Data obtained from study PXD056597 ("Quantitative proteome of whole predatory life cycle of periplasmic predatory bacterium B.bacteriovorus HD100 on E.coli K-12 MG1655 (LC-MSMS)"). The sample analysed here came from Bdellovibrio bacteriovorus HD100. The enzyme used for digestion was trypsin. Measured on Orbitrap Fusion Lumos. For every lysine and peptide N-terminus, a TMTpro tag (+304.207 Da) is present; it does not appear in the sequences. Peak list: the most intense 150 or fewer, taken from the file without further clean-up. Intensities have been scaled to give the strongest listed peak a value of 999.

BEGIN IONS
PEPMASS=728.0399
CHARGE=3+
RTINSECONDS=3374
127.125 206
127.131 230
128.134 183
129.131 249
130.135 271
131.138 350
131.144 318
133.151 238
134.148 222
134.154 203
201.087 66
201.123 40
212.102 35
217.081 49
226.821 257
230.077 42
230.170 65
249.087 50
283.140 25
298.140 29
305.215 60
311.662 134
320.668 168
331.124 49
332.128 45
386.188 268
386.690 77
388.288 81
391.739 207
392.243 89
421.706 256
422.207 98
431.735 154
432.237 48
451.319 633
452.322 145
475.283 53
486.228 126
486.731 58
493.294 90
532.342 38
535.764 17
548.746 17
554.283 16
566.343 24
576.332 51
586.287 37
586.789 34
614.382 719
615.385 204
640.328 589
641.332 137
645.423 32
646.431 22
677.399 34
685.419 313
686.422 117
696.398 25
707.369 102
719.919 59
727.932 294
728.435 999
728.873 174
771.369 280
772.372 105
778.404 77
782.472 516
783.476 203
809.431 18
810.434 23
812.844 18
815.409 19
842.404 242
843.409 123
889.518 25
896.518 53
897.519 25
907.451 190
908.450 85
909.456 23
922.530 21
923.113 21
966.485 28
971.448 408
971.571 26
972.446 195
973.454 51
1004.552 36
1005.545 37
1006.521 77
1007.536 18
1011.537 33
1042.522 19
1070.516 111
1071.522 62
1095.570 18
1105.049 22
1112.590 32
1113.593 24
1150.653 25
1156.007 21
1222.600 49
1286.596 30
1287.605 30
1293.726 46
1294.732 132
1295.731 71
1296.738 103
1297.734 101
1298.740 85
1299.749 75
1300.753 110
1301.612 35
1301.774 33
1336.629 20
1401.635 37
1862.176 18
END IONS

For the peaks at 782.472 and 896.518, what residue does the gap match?
The match is asparagine (N): gap 114.046, residue mass 114.043.

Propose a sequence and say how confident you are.
STM(ox)MAEVTDNPAYK, probability 99%

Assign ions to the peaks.
127.125: tag reporter, 127.131: tag reporter, 128.134: tag reporter, 129.131: tag reporter, 130.135: tag reporter, 131.138: tag reporter, 131.144: tag reporter, 133.151: tag reporter, 134.148: tag reporter, 134.154: tag reporter, 201.087: internal-AE, 201.123: internal-VT, 212.102: internal-NP, 217.081: internal-TD, 230.077: internal-DN, 283.140: internal-NPA, 305.215: whole tag, 331.124: internal-TDN, 332.128: internal-MAE, 391.739: y4^2+, 392.243: y4^2+ 13C, 451.319: y1, 452.322: y1 13C, 475.283: b2-H2O, 493.294: b2, 576.332: b3-CH4SO, 614.382: y2, 615.385: y2 13C, 640.328: b3, 641.332: b3 13C, 685.419: y3, 686.422: y3 13C, 707.369: b4-CH4SO, 771.369: b4, 772.372: b4 13C, 778.404: b5-CH4SO, 782.472: y4, 783.476: y4 13C, 842.404: b5, 843.409: b5 13C, 896.518: y5, 897.519: y5 13C, 907.451: b6-CH4SO, 908.450: b6-CH4SO 13C, 909.456: b6-CH4SO 13C2, 971.448: b6, 972.446: b6 13C, 973.454: b6 13C2, 1006.521: b7-CH4SO, 1011.537: y6, 1042.522: a7, 1070.516: b7, 1071.522: b7 13C, 1095.570: y7-NH3, 1112.590: y7, 1113.593: y7 13C, 1222.600: b9-CH4SO, 1286.596: b9, 1287.605: b9 13C, 1336.629: b10-CH4SO

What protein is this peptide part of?
Acetylornithine/succinyldiaminopimelate aminotransferase (argD, Q6MRF9), residues 186 to 199.

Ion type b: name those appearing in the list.
b2, b3, b4, b5, b6, b7 and b9.

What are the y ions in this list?
y1, y2, y3, y4, y5, y6 and y7.